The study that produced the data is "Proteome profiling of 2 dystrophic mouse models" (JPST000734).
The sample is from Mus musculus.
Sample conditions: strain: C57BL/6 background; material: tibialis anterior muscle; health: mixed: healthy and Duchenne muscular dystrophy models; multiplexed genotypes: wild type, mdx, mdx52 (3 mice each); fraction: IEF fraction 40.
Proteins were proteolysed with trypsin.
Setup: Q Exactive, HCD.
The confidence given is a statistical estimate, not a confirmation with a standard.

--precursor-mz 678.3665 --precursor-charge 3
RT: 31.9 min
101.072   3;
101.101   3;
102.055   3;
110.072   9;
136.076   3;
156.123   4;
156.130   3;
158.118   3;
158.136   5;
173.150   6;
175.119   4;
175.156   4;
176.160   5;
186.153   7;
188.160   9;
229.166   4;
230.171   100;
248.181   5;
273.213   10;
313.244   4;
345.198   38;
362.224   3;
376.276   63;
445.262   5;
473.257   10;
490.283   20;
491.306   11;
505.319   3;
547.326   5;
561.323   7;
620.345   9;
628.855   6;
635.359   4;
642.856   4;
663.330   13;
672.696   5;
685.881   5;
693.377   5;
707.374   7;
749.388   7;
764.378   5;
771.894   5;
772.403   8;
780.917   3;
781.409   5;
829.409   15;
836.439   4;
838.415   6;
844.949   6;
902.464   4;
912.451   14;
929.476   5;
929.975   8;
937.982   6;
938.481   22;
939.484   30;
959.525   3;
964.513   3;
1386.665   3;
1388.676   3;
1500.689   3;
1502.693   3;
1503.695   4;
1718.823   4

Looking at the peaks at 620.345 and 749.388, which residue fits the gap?
The two peaks differ by 129.043; this matches glutamate (E), residue mass 129.043.

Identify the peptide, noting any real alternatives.
(tmt)-DQW(kyn)TK(tmt)YEEDK(tmt) - 90%

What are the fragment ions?
| m/z | ion |
|---|---|
| 101.072 | Imm-Q |
| 102.055 | Imm-E |
| 136.076 | Imm-Y |
| 230.171 | tag ion |
| 345.198 | b1 |
| 376.276 | y1 |
| 445.262 | a2 |
| 473.257 | b2 |
| 491.306 | y2 |
| 561.323 | b5^2+ |
| 620.345 | y3 |
| 635.359 | y6^2+ |
| 642.856 | b6^2+ |
| 663.330 | b3 |
| 672.696 | parent-17^3+ |
| 685.881 | y7^2+ |
| 707.374 | b7^2+ |
| 749.388 | y4 |
| 764.378 | b4 |
| 771.894 | b8^2+ |
| 772.403 | y8-17^2+ |
| 780.917 | y8^2+ |
| 829.409 | b9^2+ |
| 836.439 | y9-17^2+ |
| 844.949 | y9^2+ |
| 912.451 | y5 |

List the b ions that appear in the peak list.
b1, b2, b3, b4, b5, b6, b7, b8 and b9.

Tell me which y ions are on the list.
y1, y2, y3, y4, y5, y6, y7, y8 and y9.